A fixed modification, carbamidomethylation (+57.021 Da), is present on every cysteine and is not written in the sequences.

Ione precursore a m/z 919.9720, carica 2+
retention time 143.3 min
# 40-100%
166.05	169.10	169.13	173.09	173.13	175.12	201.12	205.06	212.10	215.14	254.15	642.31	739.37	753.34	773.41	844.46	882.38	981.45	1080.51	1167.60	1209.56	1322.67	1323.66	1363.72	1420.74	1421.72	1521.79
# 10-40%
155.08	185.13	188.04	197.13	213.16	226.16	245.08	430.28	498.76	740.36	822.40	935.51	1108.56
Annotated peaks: y1 175.12, b2 205.06, b3-64 254.15, y7 935.51, y9 1167.60, y11 1363.72, y12 1420.74, y13 1521.79
First choice: GM(ox)LTGPVTMLQWSFVR
ID confidence: 90%
Alternative assignments: nothing close
Molecular formula: C83H131N21O22S2; Calculated mass: 1837.9219 Da; Intensity explained: 28%; Bonds covered: 7 of 15; Species: Cupriavidus metallidurans; Neutral mass: 1837.929 Da; Stretches of unproven order: G1-M2, P6-V7, T8-M9, L10-V15

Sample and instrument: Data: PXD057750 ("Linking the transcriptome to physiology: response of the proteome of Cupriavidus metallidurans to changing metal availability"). The sample was taken from Cupriavidus metallidurans CH34. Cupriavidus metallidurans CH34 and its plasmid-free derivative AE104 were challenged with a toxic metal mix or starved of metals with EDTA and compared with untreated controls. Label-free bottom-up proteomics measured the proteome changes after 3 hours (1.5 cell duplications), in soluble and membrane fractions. Sample details: medium: Tris-buffered mineral salt medium with sodium gluconate. The protein sample was treated with trypsin for digestion. Fragmentation: HCD; instrument: Orbitrap Exploris 480.